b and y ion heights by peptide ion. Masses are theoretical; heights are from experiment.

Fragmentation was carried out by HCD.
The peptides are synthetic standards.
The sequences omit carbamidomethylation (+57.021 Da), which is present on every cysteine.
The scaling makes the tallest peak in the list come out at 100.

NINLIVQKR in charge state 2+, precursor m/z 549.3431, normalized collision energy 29
175.1190 / 11 y1
228.1343 / 41 b2
303.2139 / 4 y2
322.2161 / 1 y5^2
342.1772 / 22 b3
378.7581 / 1 y6^2
431.2725 / 9 y3
435.7796 / 36 y7^2
455.2613 / 14 b4
492.3217 / 11 y8^2
530.3409 / 32 y4
568.3453 / 4 b5
643.4250 / 46 y5
756.5090 / 26 y6
870.5519 / 100 y7

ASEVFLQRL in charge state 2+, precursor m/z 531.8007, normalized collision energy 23
132.1019 / 14 y1
159.0764 / 11 b2
288.1190 / 31 b3
288.2030 / 11 y2
338.7107 / 4 y5^2
387.1874 / 25 b4
388.2449 / 2 y6^2
416.2616 / 25 y3
452.7662 / 7 y7^2
496.2822 / 5 y8^2
529.3456 / 39 y4
534.2559 / 8 b5
647.3399 / 4 b6
676.4141 / 100 y5
775.4825 / 35 y6
904.5251 / 15 y7
991.5571 / 2 y8

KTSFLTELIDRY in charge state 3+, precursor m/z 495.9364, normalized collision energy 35
182.0812 / 10 y1
230.1499 / 3 b2
283.6503 / 8 y4^2
317.1819 / 2 b3
338.1823 / 23 y2
339.6947 / 3 b6^2
340.1923 / 6 y5^2
453.2092 / 64 y3
464.2504 / 24 b4
566.2933 / 100 y4
577.3344 / 25 b5
652.8641 / 2 b11^2
678.3821 / 9 b6
679.3774 / 57 y5
807.4247 / 25 b7
808.4199 / 31 y6
909.4677 / 7 y7
920.5088 / 6 b8

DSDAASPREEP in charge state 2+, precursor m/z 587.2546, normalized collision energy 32
203.0663 / 15 b2
314.1585 / 5 y5^2
318.0932 / 53 b3
357.6745 / 3 y6^2
389.1303 / 26 b4
460.1674 / 17 b5
530.2569 / 3 y4
547.1995 / 4 b6
627.3097 / 100 y5
714.3417 / 99 y6
785.3788 / 64 y7
856.4159 / 22 y8
971.4429 / 14 y9

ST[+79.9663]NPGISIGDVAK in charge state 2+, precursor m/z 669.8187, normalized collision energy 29
147.1128 / 7 y1
218.1499 / 7 y2
269.0533 / 4 b2
317.2183 / 6 y3
432.2453 / 3 y4
478.7742 / 34 y10^2
489.2667 / 18 y5
535.7957 / 5 y11^2
602.3508 / 11 y6
689.3828 / 64 y7
802.4669 / 14 y8
859.4883 / 19 y9
956.5411 / 100 y10
1070.5841 / 5 y11

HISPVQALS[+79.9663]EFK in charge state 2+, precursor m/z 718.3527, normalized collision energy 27
147.1128 / 13 y1
251.1503 / 100 b2
294.1812 / 14 y2
338.1823 / 23 b3
534.3035 / 5 b5
590.2222 / 4 y4
662.3621 / 7 b6
733.3992 / 5 b7
846.4832 / 4 b8
1098.5231 / 18 y9
1185.5552 / 52 y10
1298.6392 / 5 y11